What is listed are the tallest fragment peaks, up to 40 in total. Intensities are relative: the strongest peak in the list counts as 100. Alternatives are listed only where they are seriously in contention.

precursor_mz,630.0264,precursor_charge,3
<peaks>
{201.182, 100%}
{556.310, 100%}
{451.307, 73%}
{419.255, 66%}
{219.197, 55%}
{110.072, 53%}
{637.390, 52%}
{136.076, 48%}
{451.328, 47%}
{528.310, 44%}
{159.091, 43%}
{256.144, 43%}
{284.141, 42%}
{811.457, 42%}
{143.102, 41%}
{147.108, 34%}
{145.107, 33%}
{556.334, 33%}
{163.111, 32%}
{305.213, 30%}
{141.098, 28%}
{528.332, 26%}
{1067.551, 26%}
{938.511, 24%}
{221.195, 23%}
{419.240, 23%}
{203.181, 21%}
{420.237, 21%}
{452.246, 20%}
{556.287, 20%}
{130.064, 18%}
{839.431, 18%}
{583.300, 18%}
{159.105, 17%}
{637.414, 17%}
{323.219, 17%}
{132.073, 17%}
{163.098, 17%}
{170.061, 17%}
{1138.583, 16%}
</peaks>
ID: [iTRAQ8plex]-NHPWVEAIWK[iTRAQ8plex]
Confidence: confident
Also possible: none
Elemental formula: C76[13C]14H134N22[15N]2O20; Calculated mass: 1887.0617 Da; Error: -2.3 ppm; Share of listed intensity explained: 39%; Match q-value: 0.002; Precursor neutral mass: 1887.057 Da
Fragment ions:
- b2, 556.31
- y1, 451.31
- b1, 419.26
- H immonium, 110.07
- y2, 637.39
- a2, 528.31
- W immonium, 159.09
- whole tag, 305.21
- b6, 1067.55
- b5, 938.51
- b4, 839.43
- b7, 1138.58

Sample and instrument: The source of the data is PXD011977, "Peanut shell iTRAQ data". Sample species: Arachis hypogaea. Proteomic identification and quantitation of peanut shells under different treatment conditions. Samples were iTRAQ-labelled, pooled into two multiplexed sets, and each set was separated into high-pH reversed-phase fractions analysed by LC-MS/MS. Sample details: run type: fraction series; material: shell; extract: high-pH reversed-phase peptide fraction; itraq channels: mixed treatment conditions. The digesting enzyme was trypsin. Mass spectrometer used: TripleTOF 5600.